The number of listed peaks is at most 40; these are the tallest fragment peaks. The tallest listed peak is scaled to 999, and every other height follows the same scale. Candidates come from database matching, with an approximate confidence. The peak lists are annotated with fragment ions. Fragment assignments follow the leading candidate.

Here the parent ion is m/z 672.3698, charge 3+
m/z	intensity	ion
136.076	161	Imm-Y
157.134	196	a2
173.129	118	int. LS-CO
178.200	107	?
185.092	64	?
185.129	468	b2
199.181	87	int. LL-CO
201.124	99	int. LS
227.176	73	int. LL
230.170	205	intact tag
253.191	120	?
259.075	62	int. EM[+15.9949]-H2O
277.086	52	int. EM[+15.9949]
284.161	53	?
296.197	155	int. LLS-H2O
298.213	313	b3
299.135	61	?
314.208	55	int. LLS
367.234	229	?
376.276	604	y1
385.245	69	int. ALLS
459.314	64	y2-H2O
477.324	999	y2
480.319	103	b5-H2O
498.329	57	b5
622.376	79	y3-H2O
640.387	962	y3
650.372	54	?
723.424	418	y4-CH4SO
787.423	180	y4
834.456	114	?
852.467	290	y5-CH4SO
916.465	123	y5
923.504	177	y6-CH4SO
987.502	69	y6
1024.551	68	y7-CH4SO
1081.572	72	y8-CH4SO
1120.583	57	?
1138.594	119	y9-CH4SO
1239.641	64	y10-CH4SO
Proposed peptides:
- LALLSLTTGGTAEM[+15.9949]YTK[+229.1629], 95%
- LALSLLTTGGTAEM[+15.9949]YTK[+229.1629], 5%
Precursor mass error: +0.8 ppm
Share of listed intensity explained: 88%
Cleavages seen: 9 of 16
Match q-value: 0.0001
From protein: Ribosyldihydronicotinamide dehydrogenase [quinone] (Nqo2, Q9JI75)
Protein's organism: Mus musculus
Precursor neutral mass: 2014.088 Da
Residues whose order the peaks leave open: L1-A2, L4-S5, L6-T11

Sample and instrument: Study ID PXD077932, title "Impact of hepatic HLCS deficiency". Sample source (organism): Mus musculus. The sample: run type: fraction series; material: liver; genotype: Hlcs floxed; time: 24 h fasted; tmt mix: eGFP-injected control and iCre-injected Hlcs liver knockout; fraction: 9. The protease here was trypsin. Fragment spectra were generated by HCD and measured on Orbitrap Fusion Lumos.